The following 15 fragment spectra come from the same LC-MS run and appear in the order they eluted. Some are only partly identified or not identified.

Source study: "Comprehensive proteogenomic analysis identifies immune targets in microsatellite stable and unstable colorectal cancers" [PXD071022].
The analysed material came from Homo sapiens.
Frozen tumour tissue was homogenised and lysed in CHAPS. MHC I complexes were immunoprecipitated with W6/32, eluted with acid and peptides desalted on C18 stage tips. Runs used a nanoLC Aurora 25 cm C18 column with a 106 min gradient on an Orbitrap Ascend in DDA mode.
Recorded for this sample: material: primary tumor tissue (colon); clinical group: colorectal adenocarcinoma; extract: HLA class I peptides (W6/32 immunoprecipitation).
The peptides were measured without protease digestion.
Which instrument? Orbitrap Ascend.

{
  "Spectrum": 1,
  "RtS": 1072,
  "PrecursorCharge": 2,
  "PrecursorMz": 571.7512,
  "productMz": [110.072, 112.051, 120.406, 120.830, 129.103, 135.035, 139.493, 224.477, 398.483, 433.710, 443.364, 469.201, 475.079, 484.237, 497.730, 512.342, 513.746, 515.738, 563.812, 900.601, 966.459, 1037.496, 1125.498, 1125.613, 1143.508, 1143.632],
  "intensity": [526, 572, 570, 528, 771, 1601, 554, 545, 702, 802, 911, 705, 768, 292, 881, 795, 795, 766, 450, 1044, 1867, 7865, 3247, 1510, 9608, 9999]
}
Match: not identified

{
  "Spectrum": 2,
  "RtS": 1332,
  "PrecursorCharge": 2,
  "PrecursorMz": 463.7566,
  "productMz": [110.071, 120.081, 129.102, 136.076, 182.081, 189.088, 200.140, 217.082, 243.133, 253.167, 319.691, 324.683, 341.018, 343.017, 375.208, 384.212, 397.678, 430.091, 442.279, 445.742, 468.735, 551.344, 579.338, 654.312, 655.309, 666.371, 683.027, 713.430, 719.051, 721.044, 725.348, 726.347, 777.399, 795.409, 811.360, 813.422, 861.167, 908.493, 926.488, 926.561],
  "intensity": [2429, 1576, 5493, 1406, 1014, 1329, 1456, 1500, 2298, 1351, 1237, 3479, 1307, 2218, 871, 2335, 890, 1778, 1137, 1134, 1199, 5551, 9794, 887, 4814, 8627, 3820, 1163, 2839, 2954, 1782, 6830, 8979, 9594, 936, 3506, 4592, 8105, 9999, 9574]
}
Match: LRTAHSEL
Match probability: 0.90
Could also be: RALTHSEL - 0.05
Peak annotations under the best match:
| m/z | ion |
|---|---|
| 110.071 | imm. H |
| 243.133 | y_2-H2O |
| 253.167 | b_2-NH3 |
| 324.683 | b_6-H2O^2+ |
| 442.279 | b_4 |
| 551.344 | a_5 |
| 579.338 | b_5 |
| 666.371 | b_6 |
| 777.399 | b_7-H2O |
| 795.409 | b_7 |
| 813.422 | y_7 |

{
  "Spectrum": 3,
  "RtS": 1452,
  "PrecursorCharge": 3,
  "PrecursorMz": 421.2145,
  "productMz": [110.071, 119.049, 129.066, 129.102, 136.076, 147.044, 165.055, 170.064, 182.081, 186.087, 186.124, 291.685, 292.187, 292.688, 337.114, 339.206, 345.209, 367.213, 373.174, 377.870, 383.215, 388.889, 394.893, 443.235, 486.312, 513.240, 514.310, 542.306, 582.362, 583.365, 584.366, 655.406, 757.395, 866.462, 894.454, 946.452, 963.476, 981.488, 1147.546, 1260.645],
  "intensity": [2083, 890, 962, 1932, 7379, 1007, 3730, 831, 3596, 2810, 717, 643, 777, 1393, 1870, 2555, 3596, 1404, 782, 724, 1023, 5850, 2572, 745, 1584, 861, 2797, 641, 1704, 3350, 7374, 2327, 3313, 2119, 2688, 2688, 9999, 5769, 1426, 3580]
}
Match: SQRAVTNHSVY
Match probability: 0.98
Could also be: nothing close
Peak annotations:
| m/z | ion |
|---|---|
| 110.071 | imm. H |
| 136.076 | imm. Y |
| 182.081 | y_1 |
| 443.235 | b_4 |
| 514.310 | a_5 |
| 542.306 | b_5 |
| 757.395 | b_7 |
| 866.462 | a_8 |
| 894.454 | b_8 |
| 963.476 | b_9-H2O |
| 981.488 | b_9 |

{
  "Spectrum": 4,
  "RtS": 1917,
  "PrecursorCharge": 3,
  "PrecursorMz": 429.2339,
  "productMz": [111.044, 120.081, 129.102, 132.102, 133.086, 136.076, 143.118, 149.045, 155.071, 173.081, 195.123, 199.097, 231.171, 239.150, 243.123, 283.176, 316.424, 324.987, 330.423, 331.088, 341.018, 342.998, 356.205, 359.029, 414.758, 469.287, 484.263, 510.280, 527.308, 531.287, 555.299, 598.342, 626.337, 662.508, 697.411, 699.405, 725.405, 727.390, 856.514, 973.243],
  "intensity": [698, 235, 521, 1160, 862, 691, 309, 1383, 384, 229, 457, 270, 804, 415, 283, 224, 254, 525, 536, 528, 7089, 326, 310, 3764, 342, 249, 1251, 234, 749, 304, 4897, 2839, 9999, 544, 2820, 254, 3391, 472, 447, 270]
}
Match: QRAQVQVESQL
Match probability: 0.35
Could also be: nothing close
Peak annotations:
| m/z | ion |
|---|---|
| 132.102 | y_1 |
| 356.205 | b_3 |
| 484.263 | b_4 |

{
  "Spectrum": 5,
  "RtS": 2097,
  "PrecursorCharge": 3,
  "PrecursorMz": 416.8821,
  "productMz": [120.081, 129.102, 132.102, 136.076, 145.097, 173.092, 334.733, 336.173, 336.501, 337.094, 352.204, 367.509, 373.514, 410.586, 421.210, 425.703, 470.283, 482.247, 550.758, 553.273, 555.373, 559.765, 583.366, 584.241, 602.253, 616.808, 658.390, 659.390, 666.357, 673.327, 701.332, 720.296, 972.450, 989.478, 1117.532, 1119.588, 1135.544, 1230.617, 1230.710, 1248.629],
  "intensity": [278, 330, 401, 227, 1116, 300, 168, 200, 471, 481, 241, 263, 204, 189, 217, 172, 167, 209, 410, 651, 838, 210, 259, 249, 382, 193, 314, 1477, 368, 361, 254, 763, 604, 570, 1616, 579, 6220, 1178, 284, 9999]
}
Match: ERMERRMQL
Match probability: 0.90
Could also be: nothing close
Peak annotations:
| m/z | ion |
|---|---|
| 132.102 | y_1 |
| 352.204 | y_5^2+ |
| 421.210 | b_6-NH3^2+ |
| 482.247 | y_7^2+ |
| 550.758 | b_8-NH3^2+ |
| 972.450 | b_7-NH3 |
| 989.478 | b_7 |
| 1117.532 | b_8 |
| 1119.588 | y_8 |
| 1248.629 | p |

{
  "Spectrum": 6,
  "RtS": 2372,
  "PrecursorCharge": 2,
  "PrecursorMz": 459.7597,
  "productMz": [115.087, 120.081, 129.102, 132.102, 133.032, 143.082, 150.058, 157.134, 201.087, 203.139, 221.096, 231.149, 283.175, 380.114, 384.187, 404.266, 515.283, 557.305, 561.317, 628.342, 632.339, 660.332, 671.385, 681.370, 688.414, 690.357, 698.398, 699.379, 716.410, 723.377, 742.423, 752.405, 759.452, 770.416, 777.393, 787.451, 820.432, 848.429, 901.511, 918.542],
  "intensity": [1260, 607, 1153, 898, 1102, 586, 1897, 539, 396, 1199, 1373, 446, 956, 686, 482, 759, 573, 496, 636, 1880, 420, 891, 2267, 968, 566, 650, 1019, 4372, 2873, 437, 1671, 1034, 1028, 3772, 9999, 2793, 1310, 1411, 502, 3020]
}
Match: no peptide assigned

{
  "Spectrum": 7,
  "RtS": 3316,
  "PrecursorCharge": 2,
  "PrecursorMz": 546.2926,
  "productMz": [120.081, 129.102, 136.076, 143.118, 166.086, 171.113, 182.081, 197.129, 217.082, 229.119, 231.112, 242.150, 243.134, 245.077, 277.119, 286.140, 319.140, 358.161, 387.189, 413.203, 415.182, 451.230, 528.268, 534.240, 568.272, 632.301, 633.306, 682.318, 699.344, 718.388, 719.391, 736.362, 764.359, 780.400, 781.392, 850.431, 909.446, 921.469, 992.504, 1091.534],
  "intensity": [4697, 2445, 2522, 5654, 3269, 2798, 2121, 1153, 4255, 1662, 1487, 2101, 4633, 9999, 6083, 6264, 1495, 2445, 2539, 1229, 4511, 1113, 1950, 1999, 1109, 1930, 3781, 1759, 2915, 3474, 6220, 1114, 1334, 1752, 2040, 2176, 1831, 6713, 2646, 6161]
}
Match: unidentified

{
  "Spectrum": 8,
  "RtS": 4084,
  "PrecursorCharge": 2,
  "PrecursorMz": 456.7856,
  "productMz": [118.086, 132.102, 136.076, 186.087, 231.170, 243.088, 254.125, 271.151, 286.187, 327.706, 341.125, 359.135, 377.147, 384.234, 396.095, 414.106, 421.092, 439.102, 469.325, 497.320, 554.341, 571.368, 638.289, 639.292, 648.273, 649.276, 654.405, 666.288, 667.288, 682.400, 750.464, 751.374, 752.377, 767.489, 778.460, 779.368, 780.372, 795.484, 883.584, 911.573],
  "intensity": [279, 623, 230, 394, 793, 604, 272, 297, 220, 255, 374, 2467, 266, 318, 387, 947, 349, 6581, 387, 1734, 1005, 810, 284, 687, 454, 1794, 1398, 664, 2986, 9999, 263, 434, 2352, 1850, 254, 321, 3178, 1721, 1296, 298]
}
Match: NRLIGQIV
Match probability: 0.95
Could also be: nothing close
Peak annotations:
| m/z | ion |
|---|---|
| 118.086 | y_1 |
| 231.170 | y_2 |
| 254.125 | b_2-NH3 |
| 271.151 | b_2 |
| 384.234 | b_3 |
| 469.325 | a_4 |
| 497.320 | b_4 |
| 554.341 | b_5 |
| 654.405 | a_6 |
| 682.400 | b_6 |
| 767.489 | a_7 |
| 778.460 | b_7-NH3 |
| 795.484 | b_7 |

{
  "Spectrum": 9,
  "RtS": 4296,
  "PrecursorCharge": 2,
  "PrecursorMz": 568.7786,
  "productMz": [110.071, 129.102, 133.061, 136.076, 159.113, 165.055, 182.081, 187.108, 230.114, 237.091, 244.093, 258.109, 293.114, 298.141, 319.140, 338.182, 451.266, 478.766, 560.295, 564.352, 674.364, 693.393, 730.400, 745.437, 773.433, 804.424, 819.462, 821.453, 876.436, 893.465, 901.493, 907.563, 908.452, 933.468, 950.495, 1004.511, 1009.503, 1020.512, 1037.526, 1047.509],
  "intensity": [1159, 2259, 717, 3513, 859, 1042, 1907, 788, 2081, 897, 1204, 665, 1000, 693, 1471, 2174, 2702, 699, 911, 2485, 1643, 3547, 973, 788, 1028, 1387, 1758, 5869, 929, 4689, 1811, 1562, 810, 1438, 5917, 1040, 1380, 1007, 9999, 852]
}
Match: DQYARIWNA
Match probability: 0.80
Could also be: nothing close
Peak annotations:
| m/z | ion |
|---|---|
| 136.076 | imm. Y |
| 244.093 | b_2 |
| 730.400 | y_6 |
| 876.436 | y_7-NH3 |
| 893.465 | y_7 |
| 933.468 | b_7 |
| 1004.511 | y_8-NH3 |
| 1047.509 | b_8 |
Probably co-isolated: VSEQELLRY, 2+, precursor 568.80. Ions: y_1 182.081, b_2 187.108, y_2 338.182, y_3 451.266, y_4 564.352, y_5 693.393, y_6 821.453, y_7 950.495, y_8 1037.526

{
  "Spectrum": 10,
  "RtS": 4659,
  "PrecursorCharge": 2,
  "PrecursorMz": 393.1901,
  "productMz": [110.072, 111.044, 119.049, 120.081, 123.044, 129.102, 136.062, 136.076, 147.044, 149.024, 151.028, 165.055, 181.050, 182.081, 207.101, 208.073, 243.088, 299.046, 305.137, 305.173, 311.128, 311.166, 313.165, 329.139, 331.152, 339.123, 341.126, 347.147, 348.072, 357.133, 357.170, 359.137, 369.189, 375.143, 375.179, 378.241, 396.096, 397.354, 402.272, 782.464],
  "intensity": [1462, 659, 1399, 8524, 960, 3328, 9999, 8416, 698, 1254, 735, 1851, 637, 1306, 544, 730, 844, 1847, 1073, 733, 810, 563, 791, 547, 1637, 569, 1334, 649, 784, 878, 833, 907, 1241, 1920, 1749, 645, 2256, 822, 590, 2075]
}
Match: not identified

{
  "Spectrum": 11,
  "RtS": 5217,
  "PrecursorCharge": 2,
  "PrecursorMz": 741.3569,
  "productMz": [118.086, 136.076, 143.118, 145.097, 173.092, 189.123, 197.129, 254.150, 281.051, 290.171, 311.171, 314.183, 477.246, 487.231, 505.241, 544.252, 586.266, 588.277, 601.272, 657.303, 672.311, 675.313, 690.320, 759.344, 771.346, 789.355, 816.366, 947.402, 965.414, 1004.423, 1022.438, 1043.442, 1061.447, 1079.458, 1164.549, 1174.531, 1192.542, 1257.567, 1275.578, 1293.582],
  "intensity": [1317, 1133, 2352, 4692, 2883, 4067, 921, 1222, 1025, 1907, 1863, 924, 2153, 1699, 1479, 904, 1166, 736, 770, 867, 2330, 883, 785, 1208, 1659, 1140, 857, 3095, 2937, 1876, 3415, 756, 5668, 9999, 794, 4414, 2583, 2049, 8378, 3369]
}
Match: not identified

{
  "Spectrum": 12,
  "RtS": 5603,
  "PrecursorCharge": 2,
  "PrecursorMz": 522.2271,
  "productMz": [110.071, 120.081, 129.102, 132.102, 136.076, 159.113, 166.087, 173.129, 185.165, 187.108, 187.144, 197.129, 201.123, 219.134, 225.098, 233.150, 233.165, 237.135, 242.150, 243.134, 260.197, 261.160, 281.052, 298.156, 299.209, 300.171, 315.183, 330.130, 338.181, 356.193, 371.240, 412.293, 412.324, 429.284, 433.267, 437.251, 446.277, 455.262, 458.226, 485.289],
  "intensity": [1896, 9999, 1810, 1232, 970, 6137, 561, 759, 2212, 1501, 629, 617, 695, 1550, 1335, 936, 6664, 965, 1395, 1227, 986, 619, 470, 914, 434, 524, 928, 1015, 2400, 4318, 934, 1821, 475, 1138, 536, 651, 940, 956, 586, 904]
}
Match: no peptide assigned

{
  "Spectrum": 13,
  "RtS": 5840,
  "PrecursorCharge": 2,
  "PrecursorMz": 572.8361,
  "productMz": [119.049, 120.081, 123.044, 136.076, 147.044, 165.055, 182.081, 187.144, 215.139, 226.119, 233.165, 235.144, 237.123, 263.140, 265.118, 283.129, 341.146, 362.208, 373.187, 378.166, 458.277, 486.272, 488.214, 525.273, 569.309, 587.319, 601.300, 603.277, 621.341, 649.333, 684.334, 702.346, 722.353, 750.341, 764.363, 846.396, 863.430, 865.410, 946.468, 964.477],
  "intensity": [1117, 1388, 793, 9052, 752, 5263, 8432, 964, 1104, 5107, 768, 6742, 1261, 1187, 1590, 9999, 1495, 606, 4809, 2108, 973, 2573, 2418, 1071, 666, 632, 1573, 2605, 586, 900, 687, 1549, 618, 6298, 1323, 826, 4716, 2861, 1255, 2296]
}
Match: not identified
Seems to contain ions of: YVDPQFLTY, 2+, precursor 573.28. Ions: y_1 182.081, b_2 263.140, y_2 283.129, b_3 378.166, b_5 603.277, b_6 750.341, b_7 863.430, b_8 964.477

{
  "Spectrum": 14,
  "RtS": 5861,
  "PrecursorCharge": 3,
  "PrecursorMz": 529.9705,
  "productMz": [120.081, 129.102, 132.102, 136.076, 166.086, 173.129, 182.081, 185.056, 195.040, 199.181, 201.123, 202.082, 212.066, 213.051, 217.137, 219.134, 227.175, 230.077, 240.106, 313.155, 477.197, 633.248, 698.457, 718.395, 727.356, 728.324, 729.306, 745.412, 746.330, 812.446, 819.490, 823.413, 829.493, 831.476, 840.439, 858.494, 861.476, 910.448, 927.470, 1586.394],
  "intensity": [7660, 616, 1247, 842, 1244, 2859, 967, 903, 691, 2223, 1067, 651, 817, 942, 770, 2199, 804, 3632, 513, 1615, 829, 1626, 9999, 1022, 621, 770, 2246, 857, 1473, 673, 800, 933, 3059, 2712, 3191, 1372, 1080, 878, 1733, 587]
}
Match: none found
Seems to contain ions of: DNMPRILSL, 2+, precursor 529.79. Ions: y_1 132.102, y_2 219.134, b_2 230.077, y_6 698.457, b_6 727.356, y_7 829.493, b_7 840.439, b_8 927.470

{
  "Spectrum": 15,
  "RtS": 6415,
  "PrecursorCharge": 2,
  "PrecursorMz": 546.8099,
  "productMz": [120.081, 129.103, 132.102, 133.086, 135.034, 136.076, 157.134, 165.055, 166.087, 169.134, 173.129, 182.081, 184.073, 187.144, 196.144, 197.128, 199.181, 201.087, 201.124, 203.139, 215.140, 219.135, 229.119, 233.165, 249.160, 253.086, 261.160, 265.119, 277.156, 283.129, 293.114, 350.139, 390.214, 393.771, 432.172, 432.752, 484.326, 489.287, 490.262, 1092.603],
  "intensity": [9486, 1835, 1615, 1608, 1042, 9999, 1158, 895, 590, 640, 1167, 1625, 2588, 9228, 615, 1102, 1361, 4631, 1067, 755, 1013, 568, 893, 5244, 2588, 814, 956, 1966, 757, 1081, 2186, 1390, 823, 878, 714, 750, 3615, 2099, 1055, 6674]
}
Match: not identified